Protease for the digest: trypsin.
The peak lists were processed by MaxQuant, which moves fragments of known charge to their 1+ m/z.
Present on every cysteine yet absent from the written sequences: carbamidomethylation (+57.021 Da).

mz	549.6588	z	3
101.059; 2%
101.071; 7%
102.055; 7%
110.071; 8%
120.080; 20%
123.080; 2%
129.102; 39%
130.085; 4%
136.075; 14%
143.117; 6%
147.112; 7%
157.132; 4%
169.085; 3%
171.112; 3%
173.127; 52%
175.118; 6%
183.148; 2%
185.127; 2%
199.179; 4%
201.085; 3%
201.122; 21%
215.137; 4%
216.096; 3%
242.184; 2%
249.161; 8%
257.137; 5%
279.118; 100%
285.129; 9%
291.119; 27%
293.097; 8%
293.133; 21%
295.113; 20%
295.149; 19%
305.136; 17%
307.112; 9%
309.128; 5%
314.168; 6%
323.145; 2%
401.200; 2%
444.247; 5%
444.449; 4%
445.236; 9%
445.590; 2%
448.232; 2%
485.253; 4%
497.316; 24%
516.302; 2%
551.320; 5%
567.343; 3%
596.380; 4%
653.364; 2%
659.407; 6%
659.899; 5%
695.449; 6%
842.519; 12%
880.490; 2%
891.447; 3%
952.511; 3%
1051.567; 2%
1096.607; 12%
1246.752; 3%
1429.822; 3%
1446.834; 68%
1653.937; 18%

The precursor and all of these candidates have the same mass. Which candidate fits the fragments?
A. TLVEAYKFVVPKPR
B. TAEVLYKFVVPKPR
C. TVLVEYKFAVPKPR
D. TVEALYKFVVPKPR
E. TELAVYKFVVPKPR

Answer: D (TVEALYKFVVPKPR).

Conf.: 99%
Assigned peaks: 1446.834: y12, 173.127: a2, 497.316: y4, 201.122: b2, 120.080: immonium F, 136.075: immonium Y, 842.519: y7, 249.161: y4++, 102.055: immonium E, 175.118: y1, 659.407: y11++, 695.449: y6, 314.168: int EAL, 596.380: y5, 1429.822: y12-NH3, 567.343: y9++, 952.511: b8, 1246.752: y10, 1051.567: b9, 401.200: b4